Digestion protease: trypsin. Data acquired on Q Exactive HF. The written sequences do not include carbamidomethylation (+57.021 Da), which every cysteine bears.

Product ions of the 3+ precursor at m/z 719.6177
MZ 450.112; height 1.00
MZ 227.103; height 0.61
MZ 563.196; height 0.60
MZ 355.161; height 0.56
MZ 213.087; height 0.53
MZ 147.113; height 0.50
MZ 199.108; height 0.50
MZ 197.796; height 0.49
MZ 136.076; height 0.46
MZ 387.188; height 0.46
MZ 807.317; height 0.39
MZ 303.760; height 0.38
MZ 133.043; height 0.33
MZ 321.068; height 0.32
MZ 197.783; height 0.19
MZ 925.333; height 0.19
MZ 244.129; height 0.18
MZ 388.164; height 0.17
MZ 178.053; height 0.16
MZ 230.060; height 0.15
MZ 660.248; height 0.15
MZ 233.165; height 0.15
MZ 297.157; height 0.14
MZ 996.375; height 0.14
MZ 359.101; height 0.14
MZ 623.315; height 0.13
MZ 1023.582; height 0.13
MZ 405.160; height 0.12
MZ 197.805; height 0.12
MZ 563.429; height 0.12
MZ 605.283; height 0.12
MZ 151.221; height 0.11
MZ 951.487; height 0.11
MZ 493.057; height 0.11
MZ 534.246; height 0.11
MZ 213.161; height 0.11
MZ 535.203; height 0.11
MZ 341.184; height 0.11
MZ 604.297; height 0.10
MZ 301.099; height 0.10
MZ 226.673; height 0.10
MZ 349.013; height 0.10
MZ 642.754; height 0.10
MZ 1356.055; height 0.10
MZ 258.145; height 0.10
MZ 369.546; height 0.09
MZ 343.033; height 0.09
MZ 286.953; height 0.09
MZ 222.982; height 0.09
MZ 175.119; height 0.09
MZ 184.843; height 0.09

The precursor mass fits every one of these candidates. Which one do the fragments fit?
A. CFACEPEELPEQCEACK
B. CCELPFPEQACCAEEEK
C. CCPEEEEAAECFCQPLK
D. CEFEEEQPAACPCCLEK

B; CCELPFPEQACCAEEEK.

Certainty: very strong, 99%
Peaks accounted for:
m/z 133.043: a1
m/z 147.113: y1
m/z 258.145: y2-H2O
m/z 321.068: b2
m/z 355.161: int. PEQ
m/z 387.188: y3-H2O
m/z 450.112: b3
m/z 534.246: y4
m/z 535.203: a4
m/z 563.196: b4
m/z 605.283: y5
m/z 660.248: b5
m/z 807.317: b6
m/z 925.333: y7
m/z 996.375: y8